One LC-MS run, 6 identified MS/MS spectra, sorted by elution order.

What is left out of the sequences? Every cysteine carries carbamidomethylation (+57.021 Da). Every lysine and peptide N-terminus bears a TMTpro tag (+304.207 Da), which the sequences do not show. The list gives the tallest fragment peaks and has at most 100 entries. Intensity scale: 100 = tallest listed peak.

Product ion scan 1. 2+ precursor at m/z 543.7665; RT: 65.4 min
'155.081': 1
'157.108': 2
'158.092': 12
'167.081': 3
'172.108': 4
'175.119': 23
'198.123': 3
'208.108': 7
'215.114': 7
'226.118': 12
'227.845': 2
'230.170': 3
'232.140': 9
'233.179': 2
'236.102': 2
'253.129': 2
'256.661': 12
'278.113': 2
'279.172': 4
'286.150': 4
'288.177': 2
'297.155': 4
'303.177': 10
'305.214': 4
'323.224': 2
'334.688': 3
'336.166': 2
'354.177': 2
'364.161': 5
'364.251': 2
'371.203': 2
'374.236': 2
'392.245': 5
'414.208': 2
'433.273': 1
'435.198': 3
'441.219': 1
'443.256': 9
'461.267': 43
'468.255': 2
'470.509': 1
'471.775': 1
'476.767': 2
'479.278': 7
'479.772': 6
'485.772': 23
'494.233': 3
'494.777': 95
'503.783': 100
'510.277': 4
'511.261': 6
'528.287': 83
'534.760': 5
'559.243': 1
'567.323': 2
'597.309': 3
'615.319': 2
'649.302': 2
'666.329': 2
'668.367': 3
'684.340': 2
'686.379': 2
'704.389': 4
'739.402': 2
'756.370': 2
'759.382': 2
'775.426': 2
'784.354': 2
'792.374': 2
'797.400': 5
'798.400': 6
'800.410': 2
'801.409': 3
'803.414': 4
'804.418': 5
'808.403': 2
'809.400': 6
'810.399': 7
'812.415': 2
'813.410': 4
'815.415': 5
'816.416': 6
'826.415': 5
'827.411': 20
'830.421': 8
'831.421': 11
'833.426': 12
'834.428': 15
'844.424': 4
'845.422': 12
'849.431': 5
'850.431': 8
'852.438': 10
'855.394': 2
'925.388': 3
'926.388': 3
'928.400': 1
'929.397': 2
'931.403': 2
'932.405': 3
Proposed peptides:
1) SS(ph)PQAGR	fairly high, 95%
Interpreted peaks: 157.108 y1-18; 158.092 y1-17; 175.119 y1; 198.123 PQ-28 internal; 215.114 y2-17; 226.118 PQ internal; 232.140 y2; 286.150 y3-17; 297.155 PQA internal; 303.177 y3; 305.214 whole tag; 354.177 PQAG internal; 364.251 a1; 392.245 b1; 414.208 y4-17; 461.267 b2-98; 494.777 p-98^2; 511.261 y5-17; 528.287 y5; 534.760 p-18^2; 559.243 b2; 597.309 y6-98; 686.379 b4-98; 784.354 b4; 855.394 b5

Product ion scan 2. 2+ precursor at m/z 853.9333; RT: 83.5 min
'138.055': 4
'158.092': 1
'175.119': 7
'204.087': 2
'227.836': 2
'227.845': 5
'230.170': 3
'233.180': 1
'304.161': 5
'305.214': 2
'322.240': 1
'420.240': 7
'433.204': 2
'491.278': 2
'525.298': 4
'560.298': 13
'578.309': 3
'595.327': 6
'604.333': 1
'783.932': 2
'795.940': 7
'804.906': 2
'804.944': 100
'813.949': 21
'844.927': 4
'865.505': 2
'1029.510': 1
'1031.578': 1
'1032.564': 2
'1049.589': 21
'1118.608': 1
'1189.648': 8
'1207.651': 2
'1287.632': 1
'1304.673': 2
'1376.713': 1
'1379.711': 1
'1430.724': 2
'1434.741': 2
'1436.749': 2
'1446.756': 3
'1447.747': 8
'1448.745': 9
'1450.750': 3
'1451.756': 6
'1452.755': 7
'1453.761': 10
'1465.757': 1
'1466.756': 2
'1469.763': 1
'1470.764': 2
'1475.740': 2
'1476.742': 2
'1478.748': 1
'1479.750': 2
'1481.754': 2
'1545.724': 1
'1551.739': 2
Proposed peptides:
1) DAS(ph)PSKEER	high, 99%
Interpreted peaks: 158.092 y1-17; 175.119 y1; 304.161 y2; 305.214 whole tag; 420.240 b1; 433.204 y3; 491.278 b2; 525.298 y6^2; 560.298 b3-98; 595.327 y8-98^2; 804.944 p-98^2; 844.927 p-18^2; 865.505 y4; 1031.578 y6-18; 1032.564 y6-17; 1049.589 y6; 1118.608 y7-98; 1189.648 y8-98; 1287.632 y8

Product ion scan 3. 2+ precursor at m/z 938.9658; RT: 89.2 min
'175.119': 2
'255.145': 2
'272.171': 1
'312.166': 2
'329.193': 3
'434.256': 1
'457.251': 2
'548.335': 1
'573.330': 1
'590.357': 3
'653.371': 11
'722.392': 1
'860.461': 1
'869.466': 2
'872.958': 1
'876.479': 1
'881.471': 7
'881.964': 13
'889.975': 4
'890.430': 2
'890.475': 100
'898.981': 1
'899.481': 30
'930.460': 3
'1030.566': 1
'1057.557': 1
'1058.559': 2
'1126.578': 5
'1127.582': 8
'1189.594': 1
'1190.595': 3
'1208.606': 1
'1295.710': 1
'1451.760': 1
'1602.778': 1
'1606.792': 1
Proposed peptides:
1) ERPSGPES(ph)PVQGPR	high, 99%
Interpreted peaks: 175.119 y1; 255.145 y2-17; 272.171 y2; 312.166 y3-17; 329.193 y3; 434.256 b1; 457.251 y4; 573.330 b2-17; 590.357 b2; 653.371 y6; 722.392 y7-98; 889.975 p-98^2; 1057.557 b7; 1058.559 b7 13C; 1126.578 b8-98; 1189.594 y12-98

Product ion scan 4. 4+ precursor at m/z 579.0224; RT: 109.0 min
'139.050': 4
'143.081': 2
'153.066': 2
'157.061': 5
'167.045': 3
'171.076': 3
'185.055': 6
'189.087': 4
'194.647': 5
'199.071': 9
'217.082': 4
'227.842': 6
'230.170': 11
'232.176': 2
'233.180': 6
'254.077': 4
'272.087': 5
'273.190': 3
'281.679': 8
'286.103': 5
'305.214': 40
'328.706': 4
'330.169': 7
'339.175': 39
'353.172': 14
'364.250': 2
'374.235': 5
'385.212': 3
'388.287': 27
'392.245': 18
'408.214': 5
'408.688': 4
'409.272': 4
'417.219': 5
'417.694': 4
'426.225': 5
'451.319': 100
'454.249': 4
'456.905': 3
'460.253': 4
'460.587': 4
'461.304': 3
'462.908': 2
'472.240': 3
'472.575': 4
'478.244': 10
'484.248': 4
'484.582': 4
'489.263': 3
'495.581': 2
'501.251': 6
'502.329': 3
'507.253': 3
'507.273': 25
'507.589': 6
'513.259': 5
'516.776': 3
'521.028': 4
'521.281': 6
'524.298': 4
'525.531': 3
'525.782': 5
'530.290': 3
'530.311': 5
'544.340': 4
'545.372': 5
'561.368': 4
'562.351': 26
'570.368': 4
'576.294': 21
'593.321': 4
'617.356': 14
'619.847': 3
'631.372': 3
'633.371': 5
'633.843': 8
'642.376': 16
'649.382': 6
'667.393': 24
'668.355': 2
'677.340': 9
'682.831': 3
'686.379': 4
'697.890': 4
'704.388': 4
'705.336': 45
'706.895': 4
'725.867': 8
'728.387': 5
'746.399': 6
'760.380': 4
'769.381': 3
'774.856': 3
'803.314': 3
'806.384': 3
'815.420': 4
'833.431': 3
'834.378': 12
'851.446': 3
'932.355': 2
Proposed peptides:
1) SDS(ph)EEKS(ph)DSEK	fairly high, 95%
Interpreted peaks: 189.087 SE-28 internal; 199.071 SE-18 internal; 217.082 SE internal; 281.679 y2-18^2; 305.214 whole tag; 364.250 a1; 392.245 b1; 426.225 y5-98^2; 451.319 y1; 489.263 b2-18; 507.273 b2; 562.351 y2-18; 576.294 b3-98; 633.843 b6-98^2; 642.376 y6-98^2; 649.382 y3-18; 667.393 y3; 682.831 b6^2; 705.336 b4-98; 706.895 y7-98^2; 774.856 b8-98^2; 803.314 b4; 834.378 b5-98; 851.446 y5-98; 932.355 b5

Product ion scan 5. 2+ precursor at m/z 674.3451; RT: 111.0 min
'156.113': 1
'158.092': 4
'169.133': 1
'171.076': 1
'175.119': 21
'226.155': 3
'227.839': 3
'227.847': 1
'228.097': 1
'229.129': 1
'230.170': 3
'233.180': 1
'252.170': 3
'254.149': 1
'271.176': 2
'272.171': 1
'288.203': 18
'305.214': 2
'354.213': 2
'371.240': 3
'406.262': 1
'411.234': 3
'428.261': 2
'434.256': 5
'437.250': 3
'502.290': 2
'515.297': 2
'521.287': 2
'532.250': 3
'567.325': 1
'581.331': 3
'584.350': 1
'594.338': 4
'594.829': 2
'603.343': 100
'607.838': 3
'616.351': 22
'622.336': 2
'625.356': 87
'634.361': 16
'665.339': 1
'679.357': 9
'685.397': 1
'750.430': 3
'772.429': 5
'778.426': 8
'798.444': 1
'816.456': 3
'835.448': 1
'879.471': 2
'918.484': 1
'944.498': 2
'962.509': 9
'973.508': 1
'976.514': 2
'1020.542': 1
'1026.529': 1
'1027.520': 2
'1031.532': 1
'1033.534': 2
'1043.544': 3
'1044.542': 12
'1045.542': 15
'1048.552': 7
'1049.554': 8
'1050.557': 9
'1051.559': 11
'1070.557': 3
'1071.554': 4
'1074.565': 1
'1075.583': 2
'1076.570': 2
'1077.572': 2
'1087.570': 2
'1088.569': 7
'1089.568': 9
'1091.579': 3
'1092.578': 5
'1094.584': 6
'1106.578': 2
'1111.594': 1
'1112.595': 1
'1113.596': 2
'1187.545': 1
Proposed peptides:
1) ESTGVTT(ph)LR	high, 98%
Interpreted peaks: 158.092 y1-17; 175.119 y1; 271.176 y2-17; 288.203 y2; 305.214 whole tag; 371.240 y3-98; 406.262 a1; 434.256 b1; 521.287 b2; 594.338 a3; 622.336 b3; 625.356 p-98^2; 665.339 p-18^2; 679.357 b4; 750.430 a5; 778.426 b5; 816.456 y8-98; 879.471 b6; 962.509 b7-98

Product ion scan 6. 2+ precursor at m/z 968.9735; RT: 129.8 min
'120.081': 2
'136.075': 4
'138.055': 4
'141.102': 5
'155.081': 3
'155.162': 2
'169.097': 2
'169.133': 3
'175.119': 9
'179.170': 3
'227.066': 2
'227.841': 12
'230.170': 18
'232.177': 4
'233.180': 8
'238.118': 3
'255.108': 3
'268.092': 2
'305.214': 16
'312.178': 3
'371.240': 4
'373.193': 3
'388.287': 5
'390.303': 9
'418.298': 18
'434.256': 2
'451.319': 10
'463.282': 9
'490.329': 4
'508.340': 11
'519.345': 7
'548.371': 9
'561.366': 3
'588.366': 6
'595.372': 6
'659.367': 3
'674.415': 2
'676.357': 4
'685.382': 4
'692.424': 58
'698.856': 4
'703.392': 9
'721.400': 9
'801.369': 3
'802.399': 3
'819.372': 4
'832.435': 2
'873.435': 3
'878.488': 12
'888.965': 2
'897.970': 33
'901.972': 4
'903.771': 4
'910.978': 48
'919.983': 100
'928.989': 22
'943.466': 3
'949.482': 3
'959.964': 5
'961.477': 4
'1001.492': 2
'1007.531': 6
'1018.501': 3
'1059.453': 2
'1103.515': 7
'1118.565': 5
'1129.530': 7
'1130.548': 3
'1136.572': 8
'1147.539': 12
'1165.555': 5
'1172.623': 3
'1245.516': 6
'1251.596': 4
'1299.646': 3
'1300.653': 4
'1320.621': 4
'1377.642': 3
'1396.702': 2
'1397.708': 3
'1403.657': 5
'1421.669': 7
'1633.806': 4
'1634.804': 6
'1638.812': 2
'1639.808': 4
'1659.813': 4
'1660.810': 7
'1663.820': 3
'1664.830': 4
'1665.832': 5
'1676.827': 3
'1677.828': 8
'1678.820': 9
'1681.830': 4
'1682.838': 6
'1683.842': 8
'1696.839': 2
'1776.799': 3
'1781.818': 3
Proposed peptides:
1) LTS(ph)DEEGEPSGK	high, 99%
Interpreted peaks: 305.214 whole tag; 390.303 a1; 418.298 b1; 451.319 y1; 490.329 y2-18; 508.340 y2; 519.345 b2; 588.366 b3-98; 595.372 y3; 674.415 y4-18; 692.424 y4; 703.392 b4-98; 801.369 b4; 832.435 b5-98; 878.488 y6; 919.983 p-98^2; 959.964 p-18^2; 961.477 b6-98; 1007.531 y7; 1018.501 b7-98; 1059.453 b6; 1118.565 y8-18; 1136.572 y8; 1147.539 b8-98; 1245.516 b8; 1251.596 y9; 1320.621 y10-98; 1421.669 y11-98

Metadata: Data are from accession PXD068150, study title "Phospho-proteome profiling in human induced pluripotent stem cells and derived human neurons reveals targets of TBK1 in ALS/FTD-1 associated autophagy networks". Sample source (organism): Homo sapiens. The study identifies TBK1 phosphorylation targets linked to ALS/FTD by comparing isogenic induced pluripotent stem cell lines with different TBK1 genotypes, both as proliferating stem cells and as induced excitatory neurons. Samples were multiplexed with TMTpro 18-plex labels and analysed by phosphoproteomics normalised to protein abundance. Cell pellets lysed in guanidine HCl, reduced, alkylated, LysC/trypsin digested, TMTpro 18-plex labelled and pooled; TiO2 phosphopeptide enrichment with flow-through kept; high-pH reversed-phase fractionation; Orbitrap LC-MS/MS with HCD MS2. Digestion protease: trypsin. Fragmentation used: HCD.